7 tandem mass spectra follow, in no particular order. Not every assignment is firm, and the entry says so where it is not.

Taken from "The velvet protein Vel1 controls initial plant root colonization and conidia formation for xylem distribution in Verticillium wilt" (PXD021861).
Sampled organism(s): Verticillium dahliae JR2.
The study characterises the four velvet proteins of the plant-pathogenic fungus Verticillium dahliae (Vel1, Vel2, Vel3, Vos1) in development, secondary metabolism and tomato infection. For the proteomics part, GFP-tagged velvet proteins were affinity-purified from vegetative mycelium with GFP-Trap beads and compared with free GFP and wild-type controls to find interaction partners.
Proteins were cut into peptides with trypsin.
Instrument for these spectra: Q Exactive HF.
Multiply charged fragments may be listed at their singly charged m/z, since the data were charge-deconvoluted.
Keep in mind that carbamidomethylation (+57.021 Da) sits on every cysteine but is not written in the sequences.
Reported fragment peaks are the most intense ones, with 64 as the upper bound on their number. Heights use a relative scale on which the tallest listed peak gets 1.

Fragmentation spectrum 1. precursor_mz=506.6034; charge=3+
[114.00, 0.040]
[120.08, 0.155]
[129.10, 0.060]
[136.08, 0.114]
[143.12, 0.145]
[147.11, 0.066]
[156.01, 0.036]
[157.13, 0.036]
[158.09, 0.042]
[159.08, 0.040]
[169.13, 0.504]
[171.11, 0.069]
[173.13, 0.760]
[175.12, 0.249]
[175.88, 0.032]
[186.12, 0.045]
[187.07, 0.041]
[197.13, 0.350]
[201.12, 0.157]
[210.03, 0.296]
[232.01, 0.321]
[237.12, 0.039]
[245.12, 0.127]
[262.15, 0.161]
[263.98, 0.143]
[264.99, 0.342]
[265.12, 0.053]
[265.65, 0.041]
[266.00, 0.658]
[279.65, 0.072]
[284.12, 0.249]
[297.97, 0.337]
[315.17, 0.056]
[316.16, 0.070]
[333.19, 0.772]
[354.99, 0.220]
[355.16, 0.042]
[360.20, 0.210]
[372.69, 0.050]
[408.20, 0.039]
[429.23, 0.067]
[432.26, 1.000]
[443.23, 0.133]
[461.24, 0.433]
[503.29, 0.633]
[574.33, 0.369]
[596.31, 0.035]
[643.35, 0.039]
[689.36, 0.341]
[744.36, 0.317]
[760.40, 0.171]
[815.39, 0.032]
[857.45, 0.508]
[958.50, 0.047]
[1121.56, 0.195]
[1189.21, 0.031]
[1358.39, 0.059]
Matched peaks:
* 136.08 = imm Y
* 143.12 = AV-CO internal
* 158.09 = y1-NH3
* 159.08 = AS internal
* 169.13 = PV-CO internal
* 171.11 = AV internal
* 173.13 = a2
* 175.12 = y1
* 187.07 = AD internal
* 197.13 = PV internal
* 201.12 = b2
* 237.12 = YT-CO internal
* 245.12 = y2-NH3
* 262.15 = y2
* 265.12 = YT internal
* 284.12 = PAD internal
* 316.16 = y3-NH3
* 333.19 = y3
* 355.16 = PADA internal
* 429.23 = y9^2+
* 432.26 = y4
* 461.24 = PVYT internal
* 503.29 = y5
* 574.33 = y6
* 643.35 = b6-H2O
* 689.36 = y7
* 760.40 = y8
* 857.45 = y9
* 958.50 = y10
* 1121.56 = y11
Best hit: SLPVYTPADAAVASR
Est. probability: 0.99
Other possibilities: none in contention
Modifications: none; Monoisotopic mass: 1516.7886 Da

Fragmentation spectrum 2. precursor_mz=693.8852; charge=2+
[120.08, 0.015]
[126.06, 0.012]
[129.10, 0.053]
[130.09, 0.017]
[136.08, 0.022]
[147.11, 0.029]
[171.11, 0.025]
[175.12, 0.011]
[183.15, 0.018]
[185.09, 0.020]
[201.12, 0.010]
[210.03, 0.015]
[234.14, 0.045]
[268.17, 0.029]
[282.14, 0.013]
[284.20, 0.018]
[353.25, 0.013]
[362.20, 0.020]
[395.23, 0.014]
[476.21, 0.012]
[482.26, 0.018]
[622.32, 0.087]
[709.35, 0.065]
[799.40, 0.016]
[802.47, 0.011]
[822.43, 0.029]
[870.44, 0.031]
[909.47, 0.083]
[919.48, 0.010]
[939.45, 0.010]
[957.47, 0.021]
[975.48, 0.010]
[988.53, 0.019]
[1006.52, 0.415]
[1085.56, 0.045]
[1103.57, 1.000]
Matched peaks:
* 129.10 = y1-H2O
* 130.09 = y1-NH3
* 136.08 = imm Y
* 147.11 = y1
* 171.11 = b2
* 185.09 = PS internal
* 201.12 = SL internal
* 234.14 = y2
* 268.17 = GLP internal
* 282.14 = PPS internal
* 284.20 = b3
* 362.20 = y4
* 395.23 = LPPS internal
* 476.21 = PYGAS internal
* 482.26 = PPSLS internal
* 622.32 = y6
* 709.35 = y7
* 822.43 = y8
* 909.47 = y9
* 1006.52 = y10
* 1085.56 = y11-H2O
* 1103.57 = y11
Best hit: LGLPPSLSPYGASK
Est. probability: 0.99
Other possibilities: none in contention
Modifications: none; Monoisotopic mass: 1385.7555 Da

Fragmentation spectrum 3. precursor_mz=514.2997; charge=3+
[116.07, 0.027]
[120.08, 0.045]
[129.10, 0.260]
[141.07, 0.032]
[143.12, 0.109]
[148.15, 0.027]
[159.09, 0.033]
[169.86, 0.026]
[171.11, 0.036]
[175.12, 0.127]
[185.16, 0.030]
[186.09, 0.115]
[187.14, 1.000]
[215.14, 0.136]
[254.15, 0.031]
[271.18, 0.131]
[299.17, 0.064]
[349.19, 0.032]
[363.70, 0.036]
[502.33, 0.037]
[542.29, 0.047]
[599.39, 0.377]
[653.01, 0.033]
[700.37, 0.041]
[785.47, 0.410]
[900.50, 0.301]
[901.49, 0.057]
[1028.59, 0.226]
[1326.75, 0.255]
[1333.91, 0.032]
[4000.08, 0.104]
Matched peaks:
* 143.12 = LG-CO internal
* 159.09 = imm W
* 171.11 = LG internal
* 175.12 = y1
* 186.09 = GGA internal
* 187.14 = a2
* 215.14 = b2
* 254.15 = b3-H2O
* 271.18 = y2-NH3
* 299.17 = LGGA internal
* 502.33 = y4
* 599.39 = y5
* 785.47 = y6
* 900.50 = y7
* 1028.59 = y8
* 1326.75 = y12
Best hit: TLGGAIKDWPTLLR
Est. probability: 0.99
Other possibilities: none in contention
Modifications: none; Monoisotopic mass: 1539.8773 Da

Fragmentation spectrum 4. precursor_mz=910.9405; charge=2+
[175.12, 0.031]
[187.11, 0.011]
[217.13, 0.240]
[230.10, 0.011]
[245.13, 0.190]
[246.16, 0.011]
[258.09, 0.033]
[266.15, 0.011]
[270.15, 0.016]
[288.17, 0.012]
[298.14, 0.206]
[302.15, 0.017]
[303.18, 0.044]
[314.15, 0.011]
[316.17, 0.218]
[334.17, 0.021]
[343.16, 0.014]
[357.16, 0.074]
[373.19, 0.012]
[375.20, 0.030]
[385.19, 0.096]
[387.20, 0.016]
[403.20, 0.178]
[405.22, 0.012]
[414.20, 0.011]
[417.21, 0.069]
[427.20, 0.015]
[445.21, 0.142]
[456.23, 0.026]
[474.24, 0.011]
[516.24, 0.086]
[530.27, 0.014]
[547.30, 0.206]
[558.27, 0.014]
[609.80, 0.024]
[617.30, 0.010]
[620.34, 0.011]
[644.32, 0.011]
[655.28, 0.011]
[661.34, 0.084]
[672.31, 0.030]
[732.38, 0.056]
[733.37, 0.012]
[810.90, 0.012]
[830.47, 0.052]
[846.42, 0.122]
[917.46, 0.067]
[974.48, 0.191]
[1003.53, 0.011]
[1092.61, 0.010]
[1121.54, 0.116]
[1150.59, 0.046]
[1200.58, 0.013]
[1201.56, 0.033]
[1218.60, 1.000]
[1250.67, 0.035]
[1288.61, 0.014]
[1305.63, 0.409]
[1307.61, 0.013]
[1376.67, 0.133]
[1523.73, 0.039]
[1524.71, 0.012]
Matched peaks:
* 175.12 = y1
* 217.13 = PF-CO internal
* 245.13 = PF internal
* 246.16 = y2
* 270.15 = a3
* 298.14 = b3
* 302.15 = PFG internal
* 303.18 = y3
* 316.17 = APF internal
* 373.19 = PFGA internal
* 387.20 = APFA internal
* 403.20 = PFAS internal
* 417.21 = a4
* 427.20 = b4-H2O
* 445.21 = b4
* 516.24 = b5
* 530.27 = y5-NH3
* 547.30 = y5
* 558.27 = PFGANA internal
* 609.80 = y12^2+
* 644.32 = y6-NH3
* 661.34 = y6
* 732.38 = y7
* 810.90 = y16^2+
* 846.42 = y8
* 917.46 = y9
* 974.48 = y10
* 1121.54 = y11
* 1201.56 = y12-NH3
* 1218.60 = y12
* 1288.61 = y13-NH3
* 1305.63 = y13
* 1376.67 = y14
* 1523.73 = y15
Best hit: [+42.0106]-SAPFASPFGANANPFGAR
Est. probability: 0.99
Other possibilities: none in contention
Modifications: acetylation on the N-terminus; Monoisotopic mass: 1819.8642 Da

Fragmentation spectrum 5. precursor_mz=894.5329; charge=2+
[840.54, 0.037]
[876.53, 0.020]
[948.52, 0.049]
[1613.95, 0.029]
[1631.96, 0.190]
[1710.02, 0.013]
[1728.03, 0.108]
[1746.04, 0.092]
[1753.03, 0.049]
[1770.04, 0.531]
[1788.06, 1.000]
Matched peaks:
* 840.54 = y7
* 948.52 = b10
* 1613.95 = b16
* 1788.06 = parent
Best hit: AAAVAPRPVDSLRPIVR
Est. probability: 0.60
Other possibilities: none in contention

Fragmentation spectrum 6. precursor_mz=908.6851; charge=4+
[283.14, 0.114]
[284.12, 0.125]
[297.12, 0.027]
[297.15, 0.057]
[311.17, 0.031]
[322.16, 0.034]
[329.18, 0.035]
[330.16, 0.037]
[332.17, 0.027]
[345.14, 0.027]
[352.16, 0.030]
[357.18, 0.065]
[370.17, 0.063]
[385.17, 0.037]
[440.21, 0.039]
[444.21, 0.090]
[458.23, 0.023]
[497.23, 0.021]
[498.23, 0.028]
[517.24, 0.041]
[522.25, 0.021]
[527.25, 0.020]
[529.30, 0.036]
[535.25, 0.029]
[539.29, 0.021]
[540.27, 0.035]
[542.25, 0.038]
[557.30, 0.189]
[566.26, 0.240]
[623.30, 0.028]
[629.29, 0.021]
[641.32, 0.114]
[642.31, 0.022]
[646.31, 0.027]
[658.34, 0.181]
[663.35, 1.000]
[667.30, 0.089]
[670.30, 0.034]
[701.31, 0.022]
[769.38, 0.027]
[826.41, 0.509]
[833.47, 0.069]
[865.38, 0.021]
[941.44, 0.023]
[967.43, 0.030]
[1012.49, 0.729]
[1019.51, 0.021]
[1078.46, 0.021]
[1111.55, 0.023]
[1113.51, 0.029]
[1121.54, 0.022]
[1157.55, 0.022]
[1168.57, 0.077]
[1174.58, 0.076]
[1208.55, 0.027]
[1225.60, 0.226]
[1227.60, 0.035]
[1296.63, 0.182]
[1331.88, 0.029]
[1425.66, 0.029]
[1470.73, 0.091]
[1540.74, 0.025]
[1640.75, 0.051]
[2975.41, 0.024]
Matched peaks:
* 283.14 = PAN internal
* 284.12 = PAD internal
* 311.17 = NIT-H2O internal
* 329.18 = NIT internal
* 330.16 = b3
* 332.17 = y6^2+
* 345.14 = TNE internal
* 357.18 = IEN internal
* 370.17 = PNSA internal
* 385.17 = TPAD internal
* 444.21 = b4
* 458.23 = ENIT internal
* 498.23 = y8-NH3^2+
* 517.24 = PNSAF internal
* 539.29 = b5-H2O
* 540.27 = b5-NH3
* 542.25 = PDSIE internal
* 557.30 = b5
* 566.26 = PADPAN internal
* 641.32 = b6-NH3
* 646.31 = y6-NH3
* 658.34 = b6
* 663.35 = y6
* 670.30 = PDSIEQ internal
* 826.41 = y7
* 941.44 = b9
* 1012.49 = y8
* 1111.55 = y9
* 1168.57 = y10
* 1208.55 = y11-NH3
* 1225.60 = y11
* 1296.63 = y12
* 1425.66 = y13
* 1640.75 = y15
Best hit: SIENITPADPANPDSIEQVTNEAGGVWYPNSAFK
Est. probability: 0.90
Other possibilities: none in contention
Modifications: none; Monoisotopic mass: 3630.7114 Da

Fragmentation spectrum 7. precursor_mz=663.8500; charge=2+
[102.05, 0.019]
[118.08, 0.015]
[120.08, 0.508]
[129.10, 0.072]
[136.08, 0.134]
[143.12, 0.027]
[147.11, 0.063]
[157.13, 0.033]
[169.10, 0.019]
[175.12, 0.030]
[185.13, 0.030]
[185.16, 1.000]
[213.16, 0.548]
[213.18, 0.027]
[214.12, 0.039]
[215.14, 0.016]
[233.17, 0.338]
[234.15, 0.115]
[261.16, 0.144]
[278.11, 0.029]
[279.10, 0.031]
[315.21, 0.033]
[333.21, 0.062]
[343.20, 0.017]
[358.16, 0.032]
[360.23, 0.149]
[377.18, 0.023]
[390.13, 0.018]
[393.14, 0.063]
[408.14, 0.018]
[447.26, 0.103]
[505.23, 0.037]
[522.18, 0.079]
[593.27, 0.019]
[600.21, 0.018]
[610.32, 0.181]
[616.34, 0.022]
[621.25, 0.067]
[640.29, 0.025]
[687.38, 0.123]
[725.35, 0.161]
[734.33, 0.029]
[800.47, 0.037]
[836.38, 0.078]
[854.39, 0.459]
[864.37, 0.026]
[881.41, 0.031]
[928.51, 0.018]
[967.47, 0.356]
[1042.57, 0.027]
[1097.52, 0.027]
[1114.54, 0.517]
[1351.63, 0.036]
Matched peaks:
* 102.05 = imm E
* 120.08 = imm F
* 129.10 = y1-H2O
* 136.08 = imm Y
* 147.11 = y1
* 185.16 = a2
* 213.16 = b2
* 214.12 = NV internal
* 233.17 = IF-CO internal
* 234.15 = y2
* 261.16 = IF internal
* 278.11 = YN internal
* 279.10 = DY internal
* 333.21 = y3
* 358.16 = LED internal
* 360.23 = b3
* 377.18 = YNV internal
* 393.14 = DYN internal
* 447.26 = y4
* 505.23 = FLED internal
* 522.18 = EDYN internal
* 610.32 = y5
* 725.35 = y6
* 836.38 = y7-H2O
* 854.39 = y7
* 967.47 = y8
* 1097.52 = y9-NH3
* 1114.54 = y9
Best hit: VIFLEDYNVSK
Est. probability: 0.99
Other possibilities: none in contention
Modifications: none; Monoisotopic mass: 1325.6867 Da